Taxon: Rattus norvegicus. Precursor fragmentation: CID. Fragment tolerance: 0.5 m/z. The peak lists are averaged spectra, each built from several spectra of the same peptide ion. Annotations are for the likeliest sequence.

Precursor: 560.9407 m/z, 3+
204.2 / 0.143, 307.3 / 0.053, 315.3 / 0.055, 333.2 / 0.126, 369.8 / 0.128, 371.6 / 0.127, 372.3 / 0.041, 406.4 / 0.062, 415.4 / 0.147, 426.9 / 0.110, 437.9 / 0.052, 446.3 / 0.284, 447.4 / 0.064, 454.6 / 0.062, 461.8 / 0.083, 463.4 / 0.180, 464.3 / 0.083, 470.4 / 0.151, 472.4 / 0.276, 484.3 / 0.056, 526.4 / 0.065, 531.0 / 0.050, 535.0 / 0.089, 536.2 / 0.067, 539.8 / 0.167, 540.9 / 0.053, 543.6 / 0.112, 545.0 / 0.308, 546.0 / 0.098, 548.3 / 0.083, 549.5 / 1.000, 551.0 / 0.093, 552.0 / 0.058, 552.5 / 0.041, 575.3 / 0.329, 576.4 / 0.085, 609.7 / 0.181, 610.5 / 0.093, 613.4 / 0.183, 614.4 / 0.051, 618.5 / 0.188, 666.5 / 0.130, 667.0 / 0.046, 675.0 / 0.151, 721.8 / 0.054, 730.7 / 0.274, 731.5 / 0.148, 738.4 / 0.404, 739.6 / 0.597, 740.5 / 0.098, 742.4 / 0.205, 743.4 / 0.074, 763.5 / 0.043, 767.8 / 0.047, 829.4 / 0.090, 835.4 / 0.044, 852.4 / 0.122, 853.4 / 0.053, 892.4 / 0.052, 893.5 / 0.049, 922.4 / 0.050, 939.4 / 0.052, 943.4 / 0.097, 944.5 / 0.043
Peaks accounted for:
739.6: b12^2
738.4: y6
575.3: y5
545.0: b9-18^2
446.3: y4
472.4: b8^2
742.4: b6
618.5: b10^2
613.4: b5
463.4: b8-18^2
470.4: y8^2
675.0: b11^2
415.4: b7^2
204.2: y2
369.8: y6^2
333.2: y3
852.4: y7
426.9: y7^2
943.4: b8
829.4: b7
535.0: y9^2
576.4: y5 M+1
743.4: b6 M+1
447.4: y4 M+1
484.3: b4
853.4: y7 M+1
307.3: b5^2
939.4: y8
614.4: b5 M+1
922.4: y8-17
767.8: b13^2
835.4: y7-17
944.5: b8 M+1
Suggested sequence: VRDLEESNYELEGK
Reliability: 99%
Other candidates: none in contention
Modified residues: none
Calculated mass: 1679.8002 Da
Backbone bonds with an ion: 10 of 13
Organism: Rattus norvegicus